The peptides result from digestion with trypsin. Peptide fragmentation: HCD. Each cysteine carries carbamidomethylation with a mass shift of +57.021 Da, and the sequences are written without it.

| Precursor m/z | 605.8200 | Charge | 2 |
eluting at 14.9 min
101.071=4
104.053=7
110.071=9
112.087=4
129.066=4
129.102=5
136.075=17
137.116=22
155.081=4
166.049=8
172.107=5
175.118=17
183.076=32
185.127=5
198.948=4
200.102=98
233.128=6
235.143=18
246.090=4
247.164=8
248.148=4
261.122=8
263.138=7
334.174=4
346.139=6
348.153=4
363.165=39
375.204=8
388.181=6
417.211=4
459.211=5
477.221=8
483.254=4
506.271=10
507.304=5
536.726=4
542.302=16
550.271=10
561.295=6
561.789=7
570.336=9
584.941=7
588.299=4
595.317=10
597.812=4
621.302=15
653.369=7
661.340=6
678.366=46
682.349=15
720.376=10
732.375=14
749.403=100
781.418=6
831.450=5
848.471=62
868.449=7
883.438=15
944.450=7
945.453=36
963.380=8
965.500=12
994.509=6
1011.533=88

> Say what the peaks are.
507.304 is y4+; 678.366 is y6+; 749.403 is y7+; 375.204 is y7++; 848.471 is y8+; 1011.533 is y9+; 506.271 is y9++; 200.102 is b2+; 363.165 is b3+; 129.102 is y1-H2O+; 661.340 is y6-NH3+; 732.375 is y7-NH3+; 831.450 is y8-NH3+; 994.509 is y9-NH3+; 561.789 is y10-NH3++; 183.076 is b2-NH3+; 346.139 is b3-NH3+; 172.107 is a2+; 129.066 is int AG; 235.143 is int YV-CO; 263.138 is int YV; 334.174 is int YVA; 101.071 is imm Q; 112.087 is imm R-NH3; 136.075 is imm Y

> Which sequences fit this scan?
AQYVAGNGFRK
P(correct): 99%
Alternatives: none

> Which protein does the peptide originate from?
Anaphase-promoting complex subunit 4 (ANAPC4, Q9UJX5), residues 719 to 729.

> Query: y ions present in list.
y4, y6, y7, y8 and y9.

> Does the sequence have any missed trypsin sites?
1 in total, after R10.

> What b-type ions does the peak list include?
b2 and b3.